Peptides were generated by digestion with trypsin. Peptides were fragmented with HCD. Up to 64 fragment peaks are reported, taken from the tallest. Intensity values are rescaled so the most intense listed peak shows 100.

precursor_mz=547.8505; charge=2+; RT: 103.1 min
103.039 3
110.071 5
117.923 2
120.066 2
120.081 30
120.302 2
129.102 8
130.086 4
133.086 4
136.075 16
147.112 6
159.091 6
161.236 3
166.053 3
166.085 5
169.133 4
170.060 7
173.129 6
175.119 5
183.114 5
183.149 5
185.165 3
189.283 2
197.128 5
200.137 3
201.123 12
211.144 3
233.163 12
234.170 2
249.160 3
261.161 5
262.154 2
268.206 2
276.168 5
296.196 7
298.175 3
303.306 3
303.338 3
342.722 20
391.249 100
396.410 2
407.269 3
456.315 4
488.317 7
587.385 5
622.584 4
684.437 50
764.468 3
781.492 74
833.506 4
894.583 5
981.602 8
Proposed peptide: LSLPPVILSR
Confidence in the match: 99%
Lower-ranked matches: none
Mods: none
Chemical formula: C51H91N13O13
Monoisotopic mass: 1093.6859 Da
Error: +0.5 ppm
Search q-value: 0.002
Peptide ends: one end was not made by the enzyme
Explained peaks:
175.119 → y1 +R
262.154 → y2 +S
488.317 → y4 +IL
587.385 → y5 +V
684.437 → y6 +P
342.722 → y6 2+
781.492 → y7 +P
391.249 → y7 2+
894.583 → y8 +L
981.602 → y9 +S
201.123 → b2 +LS
764.468 → y7-NH3
183.114 → b2-H2O
296.196 → b3-H2O
173.129 → a2
169.133 → PV-CO internal
183.149 → LP-CO internal
197.128 → PV internal
211.144 → LP internal
298.175 → SLP internal